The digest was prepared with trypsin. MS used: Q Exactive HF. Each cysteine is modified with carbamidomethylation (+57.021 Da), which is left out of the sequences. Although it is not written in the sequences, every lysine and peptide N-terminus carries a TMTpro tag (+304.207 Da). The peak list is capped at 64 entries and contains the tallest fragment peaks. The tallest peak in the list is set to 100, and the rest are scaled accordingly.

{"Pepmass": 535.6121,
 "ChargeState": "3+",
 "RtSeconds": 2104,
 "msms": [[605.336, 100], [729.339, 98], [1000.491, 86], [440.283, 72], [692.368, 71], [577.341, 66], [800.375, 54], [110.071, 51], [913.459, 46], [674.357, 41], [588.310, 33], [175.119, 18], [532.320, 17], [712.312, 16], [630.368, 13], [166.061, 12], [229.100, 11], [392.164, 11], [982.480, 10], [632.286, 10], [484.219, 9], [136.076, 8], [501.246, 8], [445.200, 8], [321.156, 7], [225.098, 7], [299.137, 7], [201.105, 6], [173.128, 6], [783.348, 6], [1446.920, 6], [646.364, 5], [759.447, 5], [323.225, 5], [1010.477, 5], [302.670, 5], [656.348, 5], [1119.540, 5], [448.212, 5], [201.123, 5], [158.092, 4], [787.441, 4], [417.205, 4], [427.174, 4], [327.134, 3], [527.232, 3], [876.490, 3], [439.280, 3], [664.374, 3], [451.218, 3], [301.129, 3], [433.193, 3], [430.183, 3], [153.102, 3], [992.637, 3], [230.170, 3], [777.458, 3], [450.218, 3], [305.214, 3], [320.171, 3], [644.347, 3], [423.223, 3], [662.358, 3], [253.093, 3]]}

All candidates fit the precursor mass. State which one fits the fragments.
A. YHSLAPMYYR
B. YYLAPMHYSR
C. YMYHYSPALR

The answer is A.

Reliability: very strong
Fragment ions: y1 175.119, y3 501.246, y4 632.286, y5 729.339, y6 800.375, y7 913.459, y8 1000.491, b2 605.336, b3 692.368, b5 876.490, y1-NH3 158.092, y2-H2O 320.171, y2-NH3 321.156, y3-NH3 484.219, y5-NH3 712.312, y6-NH3 783.348, y8-H2O 982.480, y9-H2O 1119.540, b3-H2O 674.357, b4-H2O 787.441, a1 440.283, a2 577.341, a3 664.374, internal SL-CO 173.128, internal PM-CO 201.105, internal SL 201.123, internal HS 225.098, internal PM 229.100, internal YY-CO 299.137, internal YY 327.134, internal PMY 392.164, Imm-H 110.071, Imm-Y 136.076, tag ion 305.214